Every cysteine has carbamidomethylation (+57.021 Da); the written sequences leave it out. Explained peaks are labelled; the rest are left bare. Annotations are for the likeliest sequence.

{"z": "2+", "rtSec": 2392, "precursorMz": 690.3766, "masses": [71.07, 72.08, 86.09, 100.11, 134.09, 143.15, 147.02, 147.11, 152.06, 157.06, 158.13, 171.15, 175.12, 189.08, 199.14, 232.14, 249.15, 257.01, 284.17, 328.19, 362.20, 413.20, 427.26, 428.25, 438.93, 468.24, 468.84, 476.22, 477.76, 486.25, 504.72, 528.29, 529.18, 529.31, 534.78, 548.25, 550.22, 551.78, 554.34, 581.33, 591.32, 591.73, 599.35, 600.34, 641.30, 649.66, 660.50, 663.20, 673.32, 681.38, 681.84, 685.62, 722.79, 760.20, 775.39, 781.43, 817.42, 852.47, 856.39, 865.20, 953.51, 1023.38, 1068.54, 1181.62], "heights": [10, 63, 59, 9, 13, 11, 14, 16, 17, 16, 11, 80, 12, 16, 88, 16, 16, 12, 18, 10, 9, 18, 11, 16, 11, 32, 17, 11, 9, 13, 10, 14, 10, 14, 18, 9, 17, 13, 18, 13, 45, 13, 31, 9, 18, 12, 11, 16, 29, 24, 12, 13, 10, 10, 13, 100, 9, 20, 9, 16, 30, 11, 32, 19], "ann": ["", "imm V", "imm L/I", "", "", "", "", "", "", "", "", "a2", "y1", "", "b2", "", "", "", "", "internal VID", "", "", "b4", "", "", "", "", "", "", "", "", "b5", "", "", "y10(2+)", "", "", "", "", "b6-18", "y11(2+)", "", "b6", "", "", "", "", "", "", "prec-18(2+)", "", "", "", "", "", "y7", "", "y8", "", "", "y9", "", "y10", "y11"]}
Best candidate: VVIDTAPTGHTLR
Confidence: fairly high
Mods: none | Chemical formula: C60H102N18O19 | Calculated monoisotopic mass: 1378.7569 Da | Precursor error: -13.2 ppm | Neutral mass: 1378.739 Da | Order not fixed by the main ion series: P7-L12

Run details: The sample under study is from Haloferax mediterranei ATCC 33500. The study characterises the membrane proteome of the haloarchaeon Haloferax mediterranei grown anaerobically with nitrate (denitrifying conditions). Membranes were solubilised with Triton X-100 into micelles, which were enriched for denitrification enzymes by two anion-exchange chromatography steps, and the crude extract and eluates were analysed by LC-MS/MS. Experimental condition: strain: R-4 (ATCC 33500); material: membrane fraction (detergent micelles); genotype: wild type; treatment: anaerobic with 50 mM nitrate (denitrifying); time: 6 days anaerobic incubation; medium: 20% salt water with 0.5% yeast extract; extract: Triton X-100 solubilised membrane proteins; method: reversed-phase peptide LC, positive ESI QTOF, Auto MS/MS. Proteolysis was carried out with trypsin. Fragmentation: CID.